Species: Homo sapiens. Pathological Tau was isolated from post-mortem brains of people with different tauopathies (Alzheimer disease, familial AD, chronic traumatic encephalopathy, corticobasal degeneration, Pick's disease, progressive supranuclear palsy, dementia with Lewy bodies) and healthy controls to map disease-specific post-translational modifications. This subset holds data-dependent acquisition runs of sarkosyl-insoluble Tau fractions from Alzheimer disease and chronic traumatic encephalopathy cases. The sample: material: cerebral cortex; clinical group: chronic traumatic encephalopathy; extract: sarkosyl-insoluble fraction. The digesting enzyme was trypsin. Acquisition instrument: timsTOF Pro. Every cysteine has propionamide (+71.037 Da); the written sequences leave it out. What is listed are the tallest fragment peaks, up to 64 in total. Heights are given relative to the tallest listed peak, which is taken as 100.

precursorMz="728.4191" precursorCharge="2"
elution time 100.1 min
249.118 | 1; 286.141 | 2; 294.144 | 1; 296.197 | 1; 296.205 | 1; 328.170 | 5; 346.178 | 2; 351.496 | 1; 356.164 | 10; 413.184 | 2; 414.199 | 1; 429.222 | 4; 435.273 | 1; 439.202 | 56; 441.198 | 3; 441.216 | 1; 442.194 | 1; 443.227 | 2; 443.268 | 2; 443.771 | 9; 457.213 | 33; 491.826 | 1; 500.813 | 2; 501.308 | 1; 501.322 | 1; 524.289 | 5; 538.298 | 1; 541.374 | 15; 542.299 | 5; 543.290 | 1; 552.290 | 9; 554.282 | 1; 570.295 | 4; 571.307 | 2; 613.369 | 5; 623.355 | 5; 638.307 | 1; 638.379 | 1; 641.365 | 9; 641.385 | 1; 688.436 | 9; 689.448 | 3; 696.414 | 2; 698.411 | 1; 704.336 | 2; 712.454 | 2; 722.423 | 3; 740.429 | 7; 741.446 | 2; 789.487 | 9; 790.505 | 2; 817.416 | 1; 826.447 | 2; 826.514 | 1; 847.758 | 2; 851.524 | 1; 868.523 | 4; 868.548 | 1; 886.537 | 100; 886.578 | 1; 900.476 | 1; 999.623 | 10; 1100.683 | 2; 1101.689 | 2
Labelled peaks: y5 541.37, y6 +F 688.44, y7 +T 789.49, y8 +P 886.54, y8 2+ 443.77, y9 +L 999.62, y10 +T 1100.68, b3 +(-18.01)-EML 356.16, b4 +T 457.21, b5 +L 570.30, y8-H2O 868.52, b4-H2O 439.20, b5-H2O 552.29, a3 328.17, a5 542.30, internal-PVV 296.20, internal-MLT 346.18, internal-PTFP 443.23, internal-FPVV 443.27, internal-PTFPVV 641.37, y10 13C 1101.69
Best hit: (-18.01)-EMLTLPTFPVVVK (75%) or something else (25%)
Neutral mass: 1454.824 Da